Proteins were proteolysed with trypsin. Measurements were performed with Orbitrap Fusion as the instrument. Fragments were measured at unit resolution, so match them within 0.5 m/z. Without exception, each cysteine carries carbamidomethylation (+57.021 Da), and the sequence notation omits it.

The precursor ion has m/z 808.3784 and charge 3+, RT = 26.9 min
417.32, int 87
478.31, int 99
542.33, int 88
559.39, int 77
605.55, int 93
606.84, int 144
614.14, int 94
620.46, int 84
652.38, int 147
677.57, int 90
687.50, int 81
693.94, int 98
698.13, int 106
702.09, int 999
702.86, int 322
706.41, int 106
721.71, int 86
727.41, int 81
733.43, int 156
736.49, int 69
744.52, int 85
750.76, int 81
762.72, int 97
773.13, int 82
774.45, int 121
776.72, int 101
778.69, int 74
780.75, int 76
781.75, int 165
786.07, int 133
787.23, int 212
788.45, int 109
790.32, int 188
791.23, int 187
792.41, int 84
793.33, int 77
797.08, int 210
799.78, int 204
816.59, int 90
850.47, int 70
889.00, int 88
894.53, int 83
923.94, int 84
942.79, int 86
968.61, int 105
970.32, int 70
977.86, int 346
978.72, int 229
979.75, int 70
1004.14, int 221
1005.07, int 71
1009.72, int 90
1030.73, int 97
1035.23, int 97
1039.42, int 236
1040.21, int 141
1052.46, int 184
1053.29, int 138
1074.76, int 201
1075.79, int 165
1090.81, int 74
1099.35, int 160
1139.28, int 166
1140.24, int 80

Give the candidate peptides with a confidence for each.
ILQEYVEHQVDDTM(+15.99)M(+15.99)AAAAQK, firm, 99%

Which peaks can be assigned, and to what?
417.32 -> y4 | 559.39 -> y6 | 889.00 -> y16 2+ | 970.32 -> y17 2+ | 1035.23 -> y18 2+ | 1099.35 -> y19 2+ | 620.46 -> b10 2+ | 786.07 -> b13 2+ | 968.61 -> b16 2+ | 1004.14 -> b17 2+ | 1039.42 -> b18 2+ | 1139.28 -> b20 2+ | 542.33 -> y6-NH3 | 850.47 -> b14-H2O 2+ | 706.41 -> y7 or y13 2+

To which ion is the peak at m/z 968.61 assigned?
The signal at m/z 968.61 corresponds to b16 2+, namely the first 16 residues (ILQEYVEHQVDDTMMA), charge 2+.

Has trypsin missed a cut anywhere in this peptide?
No site was missed.